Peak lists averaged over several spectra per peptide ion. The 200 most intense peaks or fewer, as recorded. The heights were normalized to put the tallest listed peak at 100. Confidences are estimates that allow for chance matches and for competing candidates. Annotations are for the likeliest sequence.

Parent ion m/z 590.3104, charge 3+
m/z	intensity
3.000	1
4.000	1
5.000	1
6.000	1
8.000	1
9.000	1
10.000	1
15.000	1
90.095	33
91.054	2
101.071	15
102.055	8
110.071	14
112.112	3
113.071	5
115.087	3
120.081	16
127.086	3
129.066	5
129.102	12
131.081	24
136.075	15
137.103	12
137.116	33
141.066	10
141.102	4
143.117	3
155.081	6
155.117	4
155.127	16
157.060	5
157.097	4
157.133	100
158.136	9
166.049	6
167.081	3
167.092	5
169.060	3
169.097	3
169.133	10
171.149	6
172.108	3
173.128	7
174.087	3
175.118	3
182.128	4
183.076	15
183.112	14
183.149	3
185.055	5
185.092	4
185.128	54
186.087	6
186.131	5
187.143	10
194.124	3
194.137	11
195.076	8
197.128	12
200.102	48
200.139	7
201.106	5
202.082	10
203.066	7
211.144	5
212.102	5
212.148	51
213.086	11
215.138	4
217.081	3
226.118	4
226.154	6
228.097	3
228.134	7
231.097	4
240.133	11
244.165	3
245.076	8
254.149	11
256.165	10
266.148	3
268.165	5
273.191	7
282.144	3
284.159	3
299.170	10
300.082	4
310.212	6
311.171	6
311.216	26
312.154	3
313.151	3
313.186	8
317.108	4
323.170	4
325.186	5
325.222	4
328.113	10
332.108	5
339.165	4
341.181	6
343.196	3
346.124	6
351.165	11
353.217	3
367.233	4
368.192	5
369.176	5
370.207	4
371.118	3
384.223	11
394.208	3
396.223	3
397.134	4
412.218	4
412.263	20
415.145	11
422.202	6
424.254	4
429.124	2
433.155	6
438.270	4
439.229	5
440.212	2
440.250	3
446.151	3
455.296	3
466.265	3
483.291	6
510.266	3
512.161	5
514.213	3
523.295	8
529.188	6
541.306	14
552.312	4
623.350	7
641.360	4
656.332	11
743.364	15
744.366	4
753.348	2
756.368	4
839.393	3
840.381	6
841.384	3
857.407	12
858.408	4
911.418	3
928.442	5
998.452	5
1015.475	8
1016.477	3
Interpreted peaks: y1 +K[Label:13C(6)15N(2)] at 155.127; y2 +G at 212.148; y3 +V at 311.216; y4 +T at 412.263; y5 +E at 541.306; y6 +D at 656.332; y7 +S at 743.364; y8 +N at 857.407; y9 +A at 928.442; y10 +S at 1015.475; b2 +AI at 185.128; b3 +A at 256.165; b4 +Q at 384.223; b5 +V at 483.291; b7 +GT at 641.360; y1-H2O at 137.116; y2-H2O at 194.137; y8-H2O at 839.393; y8-NH3 at 840.381; y9-NH3 at 911.418; y10-NH3 at 998.452; b5-NH3 at 466.265; b7-H2O at 623.350; a2 at 157.133; a5 at 455.296; int. AQV at 299.170; int. IAQ at 313.186; int. NSD at 317.108; int. DET-H2O at 328.113; int. SDE at 332.108; int. DET at 346.124; int. SDET at 433.155; int. NSDE at 446.151; Q immonium at 101.071; E immonium at 102.055; a2 isotope at 158.136; b2 isotope at 186.131; y7 isotope at 744.366; y8-NH3 isotope at 841.384; y8 isotope at 858.408; y10 isotope at 1016.477
Candidates, best first:
1. AIAQVGTISANSDETVGK[Label:13C(6)15N(2)] (prob. 99%)
Modifications: a heavy SILAC label on K18 | Formula: C67[13C]6H125N19[15N]2O29 | Calculated monoisotopic mass: 1767.9094 Da | Explained intensity: 45% | Cleavages seen: 15 of 17 | Residues the ladder does not order: A1-I2, G6-T7

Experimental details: Derived from Escherichia coli. Fragmentation by HCD.